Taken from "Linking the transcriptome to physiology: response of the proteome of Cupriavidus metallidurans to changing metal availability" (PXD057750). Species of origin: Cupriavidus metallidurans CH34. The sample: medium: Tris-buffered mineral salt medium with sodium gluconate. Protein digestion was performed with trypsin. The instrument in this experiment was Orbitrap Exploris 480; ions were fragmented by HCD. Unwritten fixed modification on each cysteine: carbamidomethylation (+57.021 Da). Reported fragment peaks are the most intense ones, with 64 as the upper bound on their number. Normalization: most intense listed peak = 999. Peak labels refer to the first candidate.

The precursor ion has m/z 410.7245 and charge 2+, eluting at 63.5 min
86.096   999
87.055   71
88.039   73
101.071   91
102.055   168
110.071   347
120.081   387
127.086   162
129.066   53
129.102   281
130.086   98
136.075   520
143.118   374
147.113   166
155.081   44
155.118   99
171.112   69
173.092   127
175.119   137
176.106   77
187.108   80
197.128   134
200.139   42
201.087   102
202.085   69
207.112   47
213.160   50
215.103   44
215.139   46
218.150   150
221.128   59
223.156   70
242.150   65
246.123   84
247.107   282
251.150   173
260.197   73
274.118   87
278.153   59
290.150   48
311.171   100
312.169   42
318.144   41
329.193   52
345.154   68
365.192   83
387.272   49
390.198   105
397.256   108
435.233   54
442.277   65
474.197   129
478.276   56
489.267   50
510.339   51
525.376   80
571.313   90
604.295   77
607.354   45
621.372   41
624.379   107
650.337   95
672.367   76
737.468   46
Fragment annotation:
  147.11 y1 +K
  278.15 y2 +M
  290.15 y5^2 +GLM
  650.34 y6 +A
  171.11 b2 +GI
  242.15 b3 +A
  129.10 y1-18
  130.09 y1-17
  143.12 a2
  86.10 imm L/I
Possible peptides:
  GIAGLMMK | 0.90
Mods: none | Elemental formula: C35H65N9O9S2 | Precursor mass error: -0.3 ppm | Explained intensity: 29% | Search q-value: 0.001 | Protein: Acetyltransferase, GNAT family (Rmet_5068, Q1LD46) | Position in protein: 86-93 | Organism: Cupriavidus metallidurans | Order not shown by the fragments: G1-I2, G4-M6
Likely co-fragmented peptide: QYAEINLHLK (3+), giving y2 260.20, y3 397.26, y4 510.34, y5 624.38, y6 737.47